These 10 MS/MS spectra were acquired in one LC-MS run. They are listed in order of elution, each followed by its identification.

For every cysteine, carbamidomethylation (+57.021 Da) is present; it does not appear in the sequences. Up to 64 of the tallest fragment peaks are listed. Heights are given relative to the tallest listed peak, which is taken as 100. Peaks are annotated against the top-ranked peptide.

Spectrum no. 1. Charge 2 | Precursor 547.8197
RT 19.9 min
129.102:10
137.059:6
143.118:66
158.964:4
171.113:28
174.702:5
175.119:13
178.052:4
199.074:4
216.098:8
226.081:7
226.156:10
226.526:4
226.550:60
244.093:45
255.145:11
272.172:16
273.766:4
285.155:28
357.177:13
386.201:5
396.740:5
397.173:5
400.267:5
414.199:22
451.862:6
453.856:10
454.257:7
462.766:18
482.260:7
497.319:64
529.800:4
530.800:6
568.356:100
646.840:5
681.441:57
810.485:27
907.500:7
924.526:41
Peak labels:
- 143.118: a2
- 171.113: b2
- 175.119: y1
- 216.098: int NE-28
- 226.081: int NE-18
- 226.156: int PK
- 244.093: int NE
- 255.145: y2-17
- 272.172: y2
- 285.155: b3
- 357.177: int INE
- 386.201: a4
- 396.740: y7-18^2
- 397.173: b4-17
- 400.267: y3
- 414.199: b4
- 454.257: y8-17^2
- 462.766: y8^2
- 497.319: y4
- 568.356: y5
- 681.441: y6
- 810.485: y7
- 907.500: y8-17
- 924.526: y8
Suggested sequence: GINEIAPKPR
Probability: 99%
Error: +0.4 ppm | Neutral mass: 1093.625 Da | Order not fixed by the main ion series: G1-I2

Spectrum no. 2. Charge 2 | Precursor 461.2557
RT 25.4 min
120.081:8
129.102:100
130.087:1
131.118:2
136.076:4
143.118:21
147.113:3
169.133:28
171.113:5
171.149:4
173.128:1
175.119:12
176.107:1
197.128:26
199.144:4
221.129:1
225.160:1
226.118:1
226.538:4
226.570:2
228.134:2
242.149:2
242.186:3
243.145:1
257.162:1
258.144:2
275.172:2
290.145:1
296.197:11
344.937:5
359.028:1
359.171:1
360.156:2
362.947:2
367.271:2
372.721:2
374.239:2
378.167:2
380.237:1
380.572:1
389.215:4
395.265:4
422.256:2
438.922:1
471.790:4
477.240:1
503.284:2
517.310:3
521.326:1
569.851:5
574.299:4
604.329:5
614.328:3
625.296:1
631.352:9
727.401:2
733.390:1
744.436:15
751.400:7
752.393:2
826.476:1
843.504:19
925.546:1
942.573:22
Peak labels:
- 120.081: imm. F
- 129.102: y1-18
- 130.087: y1-17
- 143.118: a2
- 147.113: y1
- 171.113: b2
- 257.162: y2-18
- 258.144: y2-17
- 275.172: y2
- 374.239: y3
- 503.284: y4
- 604.329: y5
- 733.390: y6-18
- 751.400: y6
Suggested sequence: AVFTEVQK
Probability: 90%
Error: +0.1 ppm | Neutral mass: 920.497 Da | Order not fixed by the main ion series: A1-V2

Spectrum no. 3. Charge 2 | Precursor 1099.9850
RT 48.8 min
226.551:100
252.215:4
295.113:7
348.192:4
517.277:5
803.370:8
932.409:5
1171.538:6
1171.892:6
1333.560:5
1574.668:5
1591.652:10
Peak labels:
- 348.192: b3
- 517.277: y5
- 803.370: y8
- 932.409: y9
- 1591.652: y16
Suggested sequence: TVFM[Oxidation]LGSDGSQQEGNDAEAAR
Probability: 90%
Error: +0.4 ppm | Neutral mass: 2197.955 Da | Order not fixed by the main ion series: T1-F3, M4-L5, G6-Q12, G14-D16, A17-R21

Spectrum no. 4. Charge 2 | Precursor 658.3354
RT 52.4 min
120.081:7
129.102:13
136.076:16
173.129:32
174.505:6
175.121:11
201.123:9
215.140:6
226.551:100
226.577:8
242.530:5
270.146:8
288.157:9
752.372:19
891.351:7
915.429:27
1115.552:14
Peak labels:
- 136.076: imm. Y
- 173.129: a2
- 175.121: y1
- 201.123: b2
- 270.146: b3-18
- 288.157: b3
- 752.372: y7
- 915.429: y8
- 1115.552: y10
Suggested sequence: SISIYGSYVGNR
Probability: 90%
Error: -0.4 ppm | Neutral mass: 1314.656 Da | Order not fixed by the main ion series: S1-I2, G6-N11

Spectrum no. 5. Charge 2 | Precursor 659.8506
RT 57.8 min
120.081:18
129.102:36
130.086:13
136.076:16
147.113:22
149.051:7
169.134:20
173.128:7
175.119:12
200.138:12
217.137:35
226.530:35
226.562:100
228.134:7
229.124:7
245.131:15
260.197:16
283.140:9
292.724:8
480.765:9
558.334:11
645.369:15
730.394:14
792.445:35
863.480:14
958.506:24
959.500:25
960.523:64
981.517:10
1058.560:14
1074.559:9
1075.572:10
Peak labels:
- 120.081: imm. F
- 175.119: y1
- 217.137: a2
- 245.131: b2
- 283.140: int NPA
- 480.765: y9^2
- 558.334: y5
- 645.369: y6
- 792.445: y7
- 863.480: y8
- 960.523: y9
- 1074.559: y10
Suggested sequence: IMNPAFSAAQLR
Probability: 99%
Error: +0.2 ppm | Neutral mass: 1317.687 Da | Order not fixed by the main ion series: I1-M2, A8-L11

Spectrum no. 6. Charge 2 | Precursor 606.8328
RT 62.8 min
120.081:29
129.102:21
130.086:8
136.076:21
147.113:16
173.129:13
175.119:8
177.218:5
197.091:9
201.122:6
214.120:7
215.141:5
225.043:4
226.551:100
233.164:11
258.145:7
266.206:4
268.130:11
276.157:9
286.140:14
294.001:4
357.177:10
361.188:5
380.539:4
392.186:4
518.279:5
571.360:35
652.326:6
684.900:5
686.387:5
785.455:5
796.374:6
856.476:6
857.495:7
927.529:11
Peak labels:
- 175.119: y1
- 197.091: b2-18
- 214.120: int AAA
- 258.145: a3
- 268.130: b3-18
- 286.140: b3
- 357.177: b4
- 571.360: y5
- 686.387: y6
- 785.455: y7
- 927.529: y9
Suggested sequence: [Acetyl]-ATAAAVDPSIVR
Probability: 99%
Error: +0.0 ppm | Neutral mass: 1211.651 Da | Order not fixed by the main ion series: A1-A3, P8-V11

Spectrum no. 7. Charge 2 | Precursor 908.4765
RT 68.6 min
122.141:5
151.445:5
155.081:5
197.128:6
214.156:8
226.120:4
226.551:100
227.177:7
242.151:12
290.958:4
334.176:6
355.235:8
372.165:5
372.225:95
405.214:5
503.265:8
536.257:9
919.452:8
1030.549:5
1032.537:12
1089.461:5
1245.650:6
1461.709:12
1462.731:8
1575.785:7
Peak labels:
- 214.156: a2
- 242.151: b2
- 355.235: b3
- 919.452: y9
- 1032.537: y10
- 1245.650: y12
Suggested sequence: QLISENVLTEEAATAAR
Probability: 90%
Error: +0.6 ppm | Neutral mass: 1814.938 Da | Order not fixed by the main ion series: Q1-L2, S4-E5, N6-V7, T9-R17

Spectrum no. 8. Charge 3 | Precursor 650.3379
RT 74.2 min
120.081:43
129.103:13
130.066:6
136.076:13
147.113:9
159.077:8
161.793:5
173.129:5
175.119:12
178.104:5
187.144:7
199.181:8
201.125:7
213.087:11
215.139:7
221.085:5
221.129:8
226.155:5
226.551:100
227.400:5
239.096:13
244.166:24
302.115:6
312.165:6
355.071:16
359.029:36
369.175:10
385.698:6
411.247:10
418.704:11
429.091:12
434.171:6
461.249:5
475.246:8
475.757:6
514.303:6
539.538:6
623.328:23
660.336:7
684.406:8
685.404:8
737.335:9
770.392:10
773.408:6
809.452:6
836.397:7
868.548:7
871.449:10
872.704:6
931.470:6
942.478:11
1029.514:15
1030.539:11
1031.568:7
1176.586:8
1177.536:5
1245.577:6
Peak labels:
- 120.081: imm. F
- 159.077: b2
- 175.119: y1
- 312.165: y5^2
- 385.698: y6^2
- 411.247: y3
- 434.171: b4
- 623.328: y5
- 660.336: b6
- 770.392: y6
- 773.408: b7
- 871.449: y7
- 942.478: y8
- 1029.514: y9
- 1176.586: y10
Suggested sequence: TGM[Oxidation]QIILFSATFPDHVR
Probability: 99%
Error: +2.2 ppm | Neutral mass: 1947.992 Da | Order not fixed by the main ion series: T1-G2, M3-Q4, P13-D14, H15-V16

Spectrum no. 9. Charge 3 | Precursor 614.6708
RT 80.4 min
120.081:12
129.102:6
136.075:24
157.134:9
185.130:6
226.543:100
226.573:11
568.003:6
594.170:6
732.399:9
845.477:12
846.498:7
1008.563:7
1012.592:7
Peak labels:
- 120.081: imm. F
- 129.102: y1-18
- 136.075: imm. Y
- 157.134: a2
- 185.130: b2
- 732.399: b6
- 845.477: b7
- 1008.563: b8
Suggested sequence: ALREVYLYPFMLAQK
Probability: 90%
Error: -0.2 ppm | Neutral mass: 1840.991 Da | Order not fixed by the main ion series: A1-L2, R3-Y6, P9-K15

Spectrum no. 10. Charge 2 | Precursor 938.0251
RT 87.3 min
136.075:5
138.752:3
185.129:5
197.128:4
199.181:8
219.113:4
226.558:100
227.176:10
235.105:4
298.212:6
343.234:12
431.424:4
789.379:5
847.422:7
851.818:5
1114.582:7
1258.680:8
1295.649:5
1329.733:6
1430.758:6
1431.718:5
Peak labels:
- 199.181: a2
- 227.176: b2
- 298.212: b3
- 343.234: y3
- 1258.680: y12
- 1329.733: y13
- 1430.758: y14
Suggested sequence: LIAFTACSNVLGSVVPVK
Probability: 90%
Error: +1.1 ppm | Neutral mass: 1874.036 Da | Order not fixed by the main ion series: C7-V15, P16-K18

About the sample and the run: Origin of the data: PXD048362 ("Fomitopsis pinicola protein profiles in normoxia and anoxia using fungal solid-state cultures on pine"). Sample origin: Fomitopsis pinicola. Proteins run briefly into SDS-PAGE, excised as a single band, trypsin digested; peptides analysed by LC-MS/MS on an Orbitrap (Q-Exactive HF / Exploris 480). The digestion used trypsin. The instrument in this experiment was Orbitrap Exploris 480.